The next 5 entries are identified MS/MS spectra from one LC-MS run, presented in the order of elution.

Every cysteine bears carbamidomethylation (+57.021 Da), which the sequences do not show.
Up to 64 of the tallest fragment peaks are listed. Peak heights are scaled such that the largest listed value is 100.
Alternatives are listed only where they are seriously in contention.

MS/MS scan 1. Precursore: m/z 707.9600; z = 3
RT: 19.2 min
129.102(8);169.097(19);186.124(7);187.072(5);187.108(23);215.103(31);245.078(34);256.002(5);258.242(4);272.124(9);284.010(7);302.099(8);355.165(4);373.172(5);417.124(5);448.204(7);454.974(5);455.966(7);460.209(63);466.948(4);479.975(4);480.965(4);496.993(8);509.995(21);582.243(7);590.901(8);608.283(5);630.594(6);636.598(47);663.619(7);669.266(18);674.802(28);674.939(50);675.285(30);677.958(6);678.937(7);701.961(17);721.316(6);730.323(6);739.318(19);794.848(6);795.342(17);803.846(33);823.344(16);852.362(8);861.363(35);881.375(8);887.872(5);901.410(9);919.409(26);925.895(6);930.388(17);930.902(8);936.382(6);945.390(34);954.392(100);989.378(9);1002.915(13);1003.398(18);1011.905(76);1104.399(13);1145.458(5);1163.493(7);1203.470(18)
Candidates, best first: {"VDGEDEEGKEDGREEGKED": "secure, 99%"}
Modified residues: none | Elemental formula: C82H128N24O42 | Species: Homo sapiens | Precursor neutral mass: 2120.858 Da
What each peak is:
129.102(8) (unassigned);169.097(19) (unassigned);186.124(7) (internal GK);187.072(5) (internal GE);187.108(23) (a2);215.103(31) (b2);245.078(34) (y2-H2O);256.002(5) (unassigned);258.242(4) (unassigned);272.124(9) (b3);284.010(7) (unassigned);302.099(8) (internal DGE);355.165(4) (unassigned);373.172(5) (y3-H2O);417.124(5) (internal DGED);448.204(7) (y4);454.974(5) (unassigned);455.966(7) (unassigned);460.209(63) (y8^2);466.948(4) (unassigned);479.975(4) (unassigned);480.965(4) (unassigned);496.993(8) (unassigned);509.995(21) (unassigned);582.243(7) (y10^2);590.901(8) (unassigned);608.283(5) (unassigned);630.594(6) (unassigned);636.598(47) (y17^3);663.619(7) (unassigned);669.266(18) (unassigned);674.802(28) (y12^2);674.939(50) (y18^3);675.285(30) (unassigned);677.958(6) (unassigned);678.937(7) (unassigned);701.961(17) (precursor-H2O^3);721.316(6) (unassigned);730.323(6) (y13-H2O^2);739.318(19) (y13^2);794.848(6) (y14-H2O^2);795.342(17) (y14-NH3^2);803.846(33) (y14^2);823.344(16) (unassigned);852.362(8) (y15-H2O^2);861.363(35) (y15^2);881.375(8) (unassigned);887.872(5) (unassigned);901.410(9) (y8-H2O);919.409(26) (y8);925.895(6) (y16^2);930.388(17) (b17^2);930.902(8) (unassigned);936.382(6) (unassigned);945.390(34) (y17-H2O^2);954.392(100) (y17^2);989.378(9) (unassigned);1002.915(13) (y18-H2O^2);1003.398(18) (y18-NH3^2);1011.905(76) (y18^2);1104.399(13) (unassigned);1145.458(5) (y10-H2O);1163.493(7) (y10);1203.470(18) (b11)

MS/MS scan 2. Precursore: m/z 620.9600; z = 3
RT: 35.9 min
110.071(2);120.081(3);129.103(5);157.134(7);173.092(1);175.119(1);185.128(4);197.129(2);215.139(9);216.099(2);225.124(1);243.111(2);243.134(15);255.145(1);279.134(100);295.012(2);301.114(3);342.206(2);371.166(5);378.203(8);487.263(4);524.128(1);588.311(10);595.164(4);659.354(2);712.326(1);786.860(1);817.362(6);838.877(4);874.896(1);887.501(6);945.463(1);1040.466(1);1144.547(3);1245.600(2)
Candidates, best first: {"LAGENMTGAAKPYWHQS": "probable, 90%"}
Modified residues: none | Elemental formula: C82H121N23O25S | Species: Homo sapiens | Precursor neutral mass: 1859.858 Da
What each peak is:
110.071(2) (imm. H);120.081(3) (unassigned);129.103(5) (unassigned);157.134(7) (a2);173.092(1) (unassigned);175.119(1) (unassigned);185.128(4) (b2);197.129(2) (unassigned);215.139(9) (unassigned);216.099(2) (y2-H2O);225.124(1) (unassigned);243.111(2) (unassigned);243.134(15) (unassigned);255.145(1) (unassigned);279.134(100) (unassigned);295.012(2) (unassigned);301.114(3) (unassigned);342.206(2) (unassigned);371.166(5) (y3);378.203(8) (unassigned);487.263(4) (unassigned);524.128(1) (unassigned);588.311(10) (unassigned);595.164(4) (unassigned);659.354(2) (unassigned);712.326(1) (unassigned);786.860(1) (unassigned);817.362(6) (y6);838.877(4) (y15^2);874.896(1) (unassigned);887.501(6) (unassigned);945.463(1) (y7);1040.466(1) (unassigned);1144.547(3) (y10);1245.600(2) (y11)

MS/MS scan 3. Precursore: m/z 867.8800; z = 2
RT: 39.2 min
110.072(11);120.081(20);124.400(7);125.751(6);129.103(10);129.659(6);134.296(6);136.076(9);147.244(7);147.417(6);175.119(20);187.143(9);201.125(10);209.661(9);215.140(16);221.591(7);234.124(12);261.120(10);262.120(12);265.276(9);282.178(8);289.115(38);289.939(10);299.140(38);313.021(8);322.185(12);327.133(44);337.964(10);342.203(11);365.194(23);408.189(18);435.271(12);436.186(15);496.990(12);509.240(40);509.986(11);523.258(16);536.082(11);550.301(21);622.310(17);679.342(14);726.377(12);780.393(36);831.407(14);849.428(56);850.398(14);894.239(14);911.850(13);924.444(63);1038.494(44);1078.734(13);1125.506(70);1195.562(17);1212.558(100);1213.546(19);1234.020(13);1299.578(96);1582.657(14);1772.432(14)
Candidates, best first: {"SSNFSSSNGSTEDLFR": "secure, 99%"}
Modified residues: none | Elemental formula: C71H107N21O30 | Species: Homo sapiens | Precursor neutral mass: 1733.745 Da
What each peak is:
110.072(11) (unassigned);120.081(20) (imm. F);124.400(7) (unassigned);125.751(6) (unassigned);129.103(10) (unassigned);129.659(6) (unassigned);134.296(6) (unassigned);136.076(9) (unassigned);147.244(7) (unassigned);147.417(6) (unassigned);175.119(20) (y1);187.143(9) (unassigned);201.125(10) (unassigned);209.661(9) (unassigned);215.140(16) (unassigned);221.591(7) (unassigned);234.124(12) (internal NF-CO);261.120(10) (a3);262.120(12) (internal NF);265.276(9) (unassigned);282.178(8) (unassigned);289.115(38) (b3);289.939(10) (unassigned);299.140(38) (unassigned);313.021(8) (unassigned);322.185(12) (y2);327.133(44) (unassigned);337.964(10) (unassigned);342.203(11) (unassigned);365.194(23) (unassigned);408.189(18) (a4);435.271(12) (y3);436.186(15) (b4);496.990(12) (unassigned);509.240(40) (unassigned);509.986(11) (unassigned);523.258(16) (unassigned);536.082(11) (unassigned);550.301(21) (y4);622.310(17) (unassigned);679.342(14) (y5);726.377(12) (unassigned);780.393(36) (y6);831.407(14) (unassigned);849.428(56) (unassigned);850.398(14) (y7-NH3);894.239(14) (unassigned);911.850(13) (unassigned);924.444(63) (y8);1038.494(44) (y9);1078.734(13) (unassigned);1125.506(70) (y10);1195.562(17) (unassigned);1212.558(100) (y11);1213.546(19) (unassigned);1234.020(13) (unassigned);1299.578(96) (y12);1582.657(14) (unassigned);1772.432(14) (unassigned)

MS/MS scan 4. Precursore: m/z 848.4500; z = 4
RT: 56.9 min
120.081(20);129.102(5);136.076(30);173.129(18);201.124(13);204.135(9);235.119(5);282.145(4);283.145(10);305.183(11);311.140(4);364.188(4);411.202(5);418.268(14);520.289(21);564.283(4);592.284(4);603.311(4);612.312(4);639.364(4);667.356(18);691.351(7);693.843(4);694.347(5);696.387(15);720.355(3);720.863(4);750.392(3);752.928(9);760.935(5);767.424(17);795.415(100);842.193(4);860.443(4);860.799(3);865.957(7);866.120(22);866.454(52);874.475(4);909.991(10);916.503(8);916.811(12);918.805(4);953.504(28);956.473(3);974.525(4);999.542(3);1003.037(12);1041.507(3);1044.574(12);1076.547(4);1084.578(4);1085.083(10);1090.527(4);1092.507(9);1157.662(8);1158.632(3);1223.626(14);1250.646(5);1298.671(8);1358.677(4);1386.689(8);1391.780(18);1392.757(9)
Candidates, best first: {"RSIYFQPPSFYVSAQDLPHIENGGVAVLTGK": "probable, 90%"}
Modified residues: none | Elemental formula: C156H236N40O45 | Species: Homo sapiens | Precursor neutral mass: 3389.771 Da
What each peak is:
120.081(20) (imm. F);129.102(5) (y1-H2O);136.076(30) (imm. Y);173.129(18) (unassigned);201.124(13) (y4-NH3^2);204.135(9) (y2);235.119(5) (internal PH);282.145(4) (internal PPS);283.145(10) (internal YF-CO);305.183(11) (y3);311.140(4) (internal YF);364.188(4) (internal SIY);411.202(5) (unassigned);418.268(14) (y4);520.289(21) (b4);564.283(4) (unassigned);592.284(4) (unassigned);603.311(4) (b10-H2O^2);612.312(4) (b10^2);639.364(4) (a5);667.356(18) (b5);691.351(7) (internal PPSFYV);693.843(4) (b11^2);694.347(5) (b11^2 iso1);696.387(15) (y14^2);720.355(3) (unassigned);720.863(4) (unassigned);750.392(3) (unassigned);752.928(9) (y15^2);760.935(5) (unassigned);767.424(17) (a6);795.415(100) (b6);842.193(4) (unassigned);860.443(4) (unassigned);860.799(3) (unassigned);865.957(7) (y17-NH3^2);866.120(22) (y25^3);866.454(52) (y25^3 iso1);874.475(4) (y17^2);909.991(10) (y18^2);916.503(8) (unassigned);916.811(12) (unassigned);918.805(4) (unassigned);953.504(28) (y19^2);956.473(3) (unassigned);974.525(4) (unassigned);999.542(3) (unassigned);1003.037(12) (y20^2);1041.507(3) (unassigned);1044.574(12) (y11);1076.547(4) (b9);1084.578(4) (y21^2);1085.083(10) (y21^2 iso1);1090.527(4) (unassigned);1092.507(9) (unassigned);1157.662(8) (y12);1158.632(3) (unassigned);1223.626(14) (b10);1250.646(5) (unassigned);1298.671(8) (y25^2);1358.677(4) (unassigned);1386.689(8) (b11);1391.780(18) (y14);1392.757(9) (unassigned)

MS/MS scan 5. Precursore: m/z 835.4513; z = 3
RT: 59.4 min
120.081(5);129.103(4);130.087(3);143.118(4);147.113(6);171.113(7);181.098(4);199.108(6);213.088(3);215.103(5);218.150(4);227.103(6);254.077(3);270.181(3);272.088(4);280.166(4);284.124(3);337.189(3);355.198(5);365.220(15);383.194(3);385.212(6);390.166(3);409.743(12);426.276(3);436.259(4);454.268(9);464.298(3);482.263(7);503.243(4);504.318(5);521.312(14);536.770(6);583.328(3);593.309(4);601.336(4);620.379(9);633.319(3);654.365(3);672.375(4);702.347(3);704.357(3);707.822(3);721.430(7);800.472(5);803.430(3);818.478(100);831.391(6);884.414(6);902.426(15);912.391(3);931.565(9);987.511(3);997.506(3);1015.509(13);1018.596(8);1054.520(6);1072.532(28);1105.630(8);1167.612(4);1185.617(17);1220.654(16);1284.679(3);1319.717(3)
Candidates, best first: {"LGPDVGYEAIGLVDSSLPTVGVFAK": "secure, 99%"}
Modified residues: none | Elemental formula: C115H182N26O36 | Species: Homo sapiens | Precursor neutral mass: 2503.332 Da
What each peak is:
120.081(5) (imm. F);129.103(4) (y1-H2O);130.087(3) (y1-NH3);143.118(4) (a2);147.113(6) (y1);171.113(7) (b2);181.098(4) (internal PT-H2O);199.108(6) (internal PT);213.088(3) (internal PD);215.103(5) (internal DV);218.150(4) (y2);227.103(6) (unassigned);254.077(3) (unassigned);270.181(3) (internal GLV);272.088(4) (unassigned);280.166(4) (unassigned);284.124(3) (unassigned);337.189(3) (unassigned);355.198(5) (a4);365.220(15) (y3);383.194(3) (b4);385.212(6) (internal GLVD);390.166(3) (unassigned);409.743(12) (y8^2);426.276(3) (unassigned);436.259(4) (unassigned);454.268(9) (a5);464.298(3) (unassigned);482.263(7) (b5);503.243(4) (unassigned);504.318(5) (unassigned);521.312(14) (y5);536.770(6) (unassigned);583.328(3) (unassigned);593.309(4) (unassigned);601.336(4) (internal PTVGVF);620.379(9) (y6);633.319(3) (unassigned);654.365(3) (unassigned);672.375(4) (unassigned);702.347(3) (b7);704.357(3) (unassigned);707.822(3) (unassigned);721.430(7) (y7);800.472(5) (y8-H2O);803.430(3) (unassigned);818.478(100) (y8);831.391(6) (b8);884.414(6) (b9-H2O);902.426(15) (b9);912.391(3) (unassigned);931.565(9) (y9);987.511(3) (a10);997.506(3) (b10-H2O);1015.509(13) (b10);1018.596(8) (y10);1054.520(6) (b11-H2O);1072.532(28) (b11);1105.630(8) (y11);1167.612(4) (y23^2);1185.617(17) (b12);1220.654(16) (y12);1284.679(3) (b13);1319.717(3) (y13)

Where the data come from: This sample is of Homo sapiens origin. Fragmentation = HCD.